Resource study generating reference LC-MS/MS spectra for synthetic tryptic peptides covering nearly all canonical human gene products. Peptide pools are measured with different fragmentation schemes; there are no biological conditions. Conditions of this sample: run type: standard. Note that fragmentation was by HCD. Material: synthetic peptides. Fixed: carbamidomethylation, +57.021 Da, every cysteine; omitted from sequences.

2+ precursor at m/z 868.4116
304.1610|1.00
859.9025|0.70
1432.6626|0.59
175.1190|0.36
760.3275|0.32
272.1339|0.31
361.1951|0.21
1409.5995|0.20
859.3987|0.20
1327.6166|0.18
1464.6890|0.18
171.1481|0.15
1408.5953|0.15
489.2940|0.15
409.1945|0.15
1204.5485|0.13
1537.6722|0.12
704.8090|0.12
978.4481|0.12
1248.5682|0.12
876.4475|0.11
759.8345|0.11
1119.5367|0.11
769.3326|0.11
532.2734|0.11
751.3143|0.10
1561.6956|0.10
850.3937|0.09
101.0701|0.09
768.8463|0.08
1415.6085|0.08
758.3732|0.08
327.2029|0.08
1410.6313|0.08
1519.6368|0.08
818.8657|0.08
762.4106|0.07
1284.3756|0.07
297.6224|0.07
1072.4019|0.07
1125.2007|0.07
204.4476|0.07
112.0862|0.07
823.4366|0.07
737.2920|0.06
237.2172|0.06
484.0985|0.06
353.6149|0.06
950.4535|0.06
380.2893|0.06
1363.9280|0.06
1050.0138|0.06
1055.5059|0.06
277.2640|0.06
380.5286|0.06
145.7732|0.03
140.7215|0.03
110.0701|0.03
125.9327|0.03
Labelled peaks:
* 101.0701 = immonium Q
* 110.0701 = immonium H
* 112.0862 = immonium R-NH3
* 175.1190 = y1
* 272.1339 = b2
* 304.1610 = y2
* 409.1945 = b3
* 532.2734 = y4
* 758.3732 = y6
* 859.3987 = prec-H2O 2+
* 859.9025 = prec-NH3 2+
* 978.4481 = b8
* 1204.5485 = b10
* 1327.6166 = y11
* 1432.6626 = b12
* 1464.6890 = y12
* 1561.6956 = b13
Putative IDs:
1. RDHPCLQAPELDER [good]
PTMs: only the fixed ones
Molecular formula: C71H114N24O25S
Calculated mass: 1734.8108 Da
Error: -1.2 ppm
Matched intensity: 53%
Residues the ladder does not order: R1-D2, P4-A8, P9-E10, L11-D12